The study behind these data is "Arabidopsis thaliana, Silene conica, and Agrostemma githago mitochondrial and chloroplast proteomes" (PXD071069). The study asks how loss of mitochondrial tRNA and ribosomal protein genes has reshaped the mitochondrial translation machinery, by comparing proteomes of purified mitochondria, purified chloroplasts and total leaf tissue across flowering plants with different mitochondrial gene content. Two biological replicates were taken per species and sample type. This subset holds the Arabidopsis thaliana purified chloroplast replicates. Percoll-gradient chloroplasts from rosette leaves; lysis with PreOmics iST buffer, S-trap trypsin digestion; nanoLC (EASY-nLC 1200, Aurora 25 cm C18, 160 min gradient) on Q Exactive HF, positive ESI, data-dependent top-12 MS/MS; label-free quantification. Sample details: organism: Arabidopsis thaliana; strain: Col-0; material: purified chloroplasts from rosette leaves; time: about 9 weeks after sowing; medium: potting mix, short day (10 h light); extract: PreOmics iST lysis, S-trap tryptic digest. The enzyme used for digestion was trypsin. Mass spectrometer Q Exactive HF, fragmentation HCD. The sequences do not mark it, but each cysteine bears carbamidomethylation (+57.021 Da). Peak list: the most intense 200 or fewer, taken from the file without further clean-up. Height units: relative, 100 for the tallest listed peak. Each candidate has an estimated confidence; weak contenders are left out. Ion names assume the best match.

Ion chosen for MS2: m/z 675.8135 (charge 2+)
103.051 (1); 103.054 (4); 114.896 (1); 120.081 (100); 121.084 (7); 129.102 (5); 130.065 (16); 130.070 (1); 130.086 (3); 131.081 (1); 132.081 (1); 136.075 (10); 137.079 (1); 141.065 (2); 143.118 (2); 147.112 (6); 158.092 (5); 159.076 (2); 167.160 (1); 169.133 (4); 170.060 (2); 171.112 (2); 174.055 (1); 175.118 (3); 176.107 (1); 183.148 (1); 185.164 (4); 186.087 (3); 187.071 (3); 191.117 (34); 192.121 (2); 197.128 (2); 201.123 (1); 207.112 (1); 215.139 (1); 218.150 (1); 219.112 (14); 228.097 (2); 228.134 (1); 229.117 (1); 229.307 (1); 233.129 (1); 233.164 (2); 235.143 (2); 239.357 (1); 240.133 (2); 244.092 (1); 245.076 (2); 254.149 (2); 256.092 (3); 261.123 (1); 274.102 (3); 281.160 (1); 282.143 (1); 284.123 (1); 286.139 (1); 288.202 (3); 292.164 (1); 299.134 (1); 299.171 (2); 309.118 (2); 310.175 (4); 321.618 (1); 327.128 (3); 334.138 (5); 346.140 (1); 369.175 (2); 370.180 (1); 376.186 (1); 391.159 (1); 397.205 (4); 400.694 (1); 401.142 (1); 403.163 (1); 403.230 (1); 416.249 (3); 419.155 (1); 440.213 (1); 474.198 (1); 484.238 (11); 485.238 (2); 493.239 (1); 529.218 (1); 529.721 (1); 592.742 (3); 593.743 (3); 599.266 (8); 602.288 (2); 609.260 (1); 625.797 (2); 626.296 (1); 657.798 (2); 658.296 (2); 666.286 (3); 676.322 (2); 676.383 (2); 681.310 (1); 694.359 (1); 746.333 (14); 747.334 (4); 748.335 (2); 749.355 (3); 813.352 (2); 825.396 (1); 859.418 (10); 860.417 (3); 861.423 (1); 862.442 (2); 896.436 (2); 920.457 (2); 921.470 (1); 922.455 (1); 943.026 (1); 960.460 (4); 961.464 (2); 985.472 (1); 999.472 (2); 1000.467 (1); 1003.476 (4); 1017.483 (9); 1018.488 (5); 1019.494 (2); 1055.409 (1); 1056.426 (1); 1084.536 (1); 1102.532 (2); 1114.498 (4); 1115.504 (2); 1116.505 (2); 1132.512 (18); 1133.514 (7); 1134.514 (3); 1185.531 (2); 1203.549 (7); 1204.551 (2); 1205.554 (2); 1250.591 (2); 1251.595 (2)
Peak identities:
| m/z | ion |
|---|---|
| 147.112 | y1+ +K |
| 310.175 | y2+ +Y |
| 397.205 | y3+ +S |
| 484.238 | y4+ +S |
| 599.266 | y5+ +D |
| 746.333 | y6+ +F |
| 859.418 | y7+ +L |
| 960.460 | y8+ +T |
| 1017.483 | y9+ +G |
| 1132.512 | y10+ +D |
| 1203.549 | y11+ +A |
| 219.112 | b2+ +FA |
| 334.138 | b3+ +D |
| 391.159 | b4+ +G |
| 129.102 | y1-H2O+ |
| 130.086 | y1-NH3+ |
| 292.164 | y2-H2O+ |
| 999.472 | y9-H2O+ |
| 1114.498 | y10-H2O+ |
| 1185.531 | y11-H2O+ |
| 474.198 | b5-H2O+ |
| 191.117 | a2+ |
| 131.081 | internal GT-CO |
| 141.065 | internal GT-H2O |
| 159.076 | internal GT |
| 187.071 | internal AD |
| 197.128 | internal TL-H2O |
| 215.139 | internal TL |
| 244.092 | internal ADG |
| 256.092 | internal DGT-H2O |
| 274.102 | internal DGT |
| 376.186 | internal LFD |
| 120.081 | imm(F) |
| 136.075 | imm(Y) |
| 121.084 | imm(F) M+1 |
| 137.079 | imm(Y) M+1 |
| 192.121 | a2+ M+1 |
| 485.238 | y4+ M+1 |
| 747.334 | y6+ M+1 |
| 748.335 | y6+ M+2 |
| 860.417 | y7+ M+1 |
| 861.423 | y7+ M+2 |
| 961.464 | y8+ M+1 |
| 1000.467 | y9-H2O+ M+1 |
| 1018.488 | y9+ M+1 |
| 1019.494 | y9+ M+2 |
| 1115.504 | y10-H2O+ M+1 |
| 1116.505 | y10-H2O+ M+2 |
| 1133.514 | y10+ M+1 |
| 1134.514 | y10+ M+2 |
| 1204.551 | y11+ M+1 |
| 1205.554 | y11+ M+2 |
Peptide: FADGTLFDSSYK
Conf.: confident, 99%
Other possibilities: none
Chemical formula: C62H87N13O21; Theoretical neutral mass: 1349.6139 Da; Precursor mass error: -1.1 ppm; Share of listed intensity explained: 69%; Bonds covered: 11 of 11; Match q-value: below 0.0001; Measured neutral mass: 1349.612 Da; Residues whose order the peaks leave open: none